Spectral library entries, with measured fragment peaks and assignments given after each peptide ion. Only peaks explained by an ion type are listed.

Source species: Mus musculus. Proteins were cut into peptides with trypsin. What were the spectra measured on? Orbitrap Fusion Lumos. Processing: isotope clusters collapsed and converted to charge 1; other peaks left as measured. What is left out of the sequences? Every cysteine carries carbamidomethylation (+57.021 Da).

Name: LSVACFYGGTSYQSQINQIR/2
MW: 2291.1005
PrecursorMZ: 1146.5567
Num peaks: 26
175.119 6 y1
201.122 2 b2
232.075 4 internal AC
258.145 4 internal SVA
280.112 3 internal CF-CO
282.181 10 b3-H2O
288.203 3 y2
308.105 3 internal CF
379.142 7 internal ACF
416.261 5 y3
471.172 3 internal CFY
530.306 15 y4
643.393 8 y5
771.448 8 y6
858.478 21 y7
986.538 17 y8
1149.600 12 y9
1236.628 27 y10
1337.677 16 y11
1394.702 30 y12
1433.710 12 y13-H2O
1451.723 100 y13
1596.769 4 y14-H2O
1614.782 73 y14
1761.839 19 y15
1921.882 9 y16
Certainty: firm

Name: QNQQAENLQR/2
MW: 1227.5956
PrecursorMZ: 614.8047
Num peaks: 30
175.119 25 y1
225.099 18 b2-H2O
226.083 28 b2-NH3
243.109 18 b2
257.125 4 internal QQ
286.152 7 y2-NH3
303.179 16 y2
353.158 9 b3-H2O
354.142 29 b3-NH3
371.169 13 b3
416.263 12 y3
481.216 5 b4-H2O
482.201 12 b4-NH3
513.280 5 y4-NH3
530.306 38 y4
553.238 8 b5-NH3
641.337 9 y5-H2O
642.325 8 y5-NH3
659.349 53 y5
712.375 4 y6-H2O
713.361 5 y6-NH3
730.386 100 y6
840.433 7 y7-H2O
841.417 18 y7-NH3
858.444 58 y7
968.494 18 y8-H2O
969.476 20 y8-NH3
986.502 49 y8
1083.520 4 y9-NH3
1100.544 13 y9
Certainty: firm

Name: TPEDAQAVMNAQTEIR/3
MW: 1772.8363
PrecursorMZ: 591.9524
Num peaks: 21
158.092 10 y1-NH3
175.119 42 y1
288.203 35 y2
317.129 11 internal MNA
342.129 17 internal PED
443.178 10 b4
514.215 16 b5
518.295 52 y4
541.226 17 internal PEDAQ
612.263 16 internal PEDAQA
624.263 23 b6-H2O
628.342 14 y5-H2O
642.273 42 b6
646.354 52 y5
695.300 35 b7-H2O
713.310 67 b7
717.388 47 y6
794.364 18 b8-H2O
831.432 100 y7
945.445 46 y8-NH3
962.472 83 y8
Certainty: firm

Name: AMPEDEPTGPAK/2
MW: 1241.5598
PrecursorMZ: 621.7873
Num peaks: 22
129.102 9 y1-H2O
130.086 2 y1-NH3
147.113 5 y1
175.090 12 a2
203.085 3 b2
226.119 5 internal GPA
315.204 3 y3
342.131 5 internal PED
372.226 4 y4
424.219 2 internal PTGPA
443.178 2 internal DEPT
471.174 5 internal PEDE
473.271 2 y5
552.317 1 y6-H2O
570.326 23 y6
681.357 3 y7-H2O
699.369 6 y7
814.395 31 y8
925.431 4 y9-H2O
943.437 24 y9
1022.485 6 y10-H2O
1040.493 100 y10
Certainty: firm